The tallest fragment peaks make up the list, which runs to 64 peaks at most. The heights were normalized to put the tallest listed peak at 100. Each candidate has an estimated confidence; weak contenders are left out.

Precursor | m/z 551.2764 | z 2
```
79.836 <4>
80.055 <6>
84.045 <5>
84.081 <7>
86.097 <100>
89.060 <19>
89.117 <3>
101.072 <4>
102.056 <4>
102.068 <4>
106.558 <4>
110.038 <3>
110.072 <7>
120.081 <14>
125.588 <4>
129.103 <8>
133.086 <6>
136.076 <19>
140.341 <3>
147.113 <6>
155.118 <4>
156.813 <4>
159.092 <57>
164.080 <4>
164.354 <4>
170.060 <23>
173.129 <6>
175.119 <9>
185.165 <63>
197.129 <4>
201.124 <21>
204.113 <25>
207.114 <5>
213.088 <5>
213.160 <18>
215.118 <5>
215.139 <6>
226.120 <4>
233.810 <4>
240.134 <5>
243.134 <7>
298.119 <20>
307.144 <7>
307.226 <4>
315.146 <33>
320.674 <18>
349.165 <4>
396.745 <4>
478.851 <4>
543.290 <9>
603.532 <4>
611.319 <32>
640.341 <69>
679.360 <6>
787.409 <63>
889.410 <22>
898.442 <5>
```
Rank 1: WQFPPEAAR (prob. 0.95)
Elemental formula: C52H72N14O13
Calculated mass: 1100.5403 Da
Precursor mass error: -1.9 ppm
Matched intensity: 38%
Backbone bonds with an ion: 4 of 8
Source protein: D-alanine--D-alanine ligase (ddl, P73632)
Residues: 77-85
Fragment ions: [(640.341, "y6"), (787.409, "y7"), (159.092, "immonium W"), (315.146, "b2"), (298.119, "b2-NH3"), (320.674, "y6^2"), (120.081, "immonium F"), (543.290, "y5"), (175.119, "y1"), (898.442, "y8-NH3"), (84.045, "immonium E-H2O"), (102.056, "immonium E"), (101.072, "immonium Q")]

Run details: Sample origin: Synechocystis sp. PCC 6803 substr. GT-I. Conditions of this sample: strain: PCC 6803 substrain GT-I; material: cells; medium: BG-11; setting: turbidostat photobioreactor, artificial day-night light regime, 7% CO2. Digested with trypsin. Spectra were acquired by HCD fragmentation; the instrument was Q Exactive HF.